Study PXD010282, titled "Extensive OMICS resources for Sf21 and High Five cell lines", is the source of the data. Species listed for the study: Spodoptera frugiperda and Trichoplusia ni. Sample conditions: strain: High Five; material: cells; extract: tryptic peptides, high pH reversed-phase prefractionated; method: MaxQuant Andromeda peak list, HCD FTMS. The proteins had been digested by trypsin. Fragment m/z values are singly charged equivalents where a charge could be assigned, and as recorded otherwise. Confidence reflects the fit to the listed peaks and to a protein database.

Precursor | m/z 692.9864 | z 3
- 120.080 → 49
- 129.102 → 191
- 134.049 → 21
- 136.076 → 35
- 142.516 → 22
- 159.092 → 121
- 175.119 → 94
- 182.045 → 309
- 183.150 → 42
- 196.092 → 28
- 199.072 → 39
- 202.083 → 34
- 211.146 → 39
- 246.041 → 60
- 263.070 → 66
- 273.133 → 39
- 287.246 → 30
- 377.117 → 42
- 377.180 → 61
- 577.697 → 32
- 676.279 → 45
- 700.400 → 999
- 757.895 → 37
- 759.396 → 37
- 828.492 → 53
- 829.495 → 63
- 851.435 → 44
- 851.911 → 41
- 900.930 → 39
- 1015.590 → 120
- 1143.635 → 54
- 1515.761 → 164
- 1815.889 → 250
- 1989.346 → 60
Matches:
- DM[+15.9949]NWDQEQWKPLISDR (prob. 90%)
Modified residues: oxidation on M2; Molecular formula: C90H133N25O30S; Precursor error: +0.1 ppm; Share of listed intensity explained: 47%; Bond coverage: 7 of 15; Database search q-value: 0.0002; Measured neutral mass: 2075.937 Da
Annotated peaks: y1 (175.119) | y3 (377.180) | y6 (700.400) | y7 (828.492) | y12++ (757.895) | b2 (263.070) | b3 (377.117) | b2-CH4SO (199.072) | int PL-CO (183.150) | int PL (211.146) | imm(W) (159.092)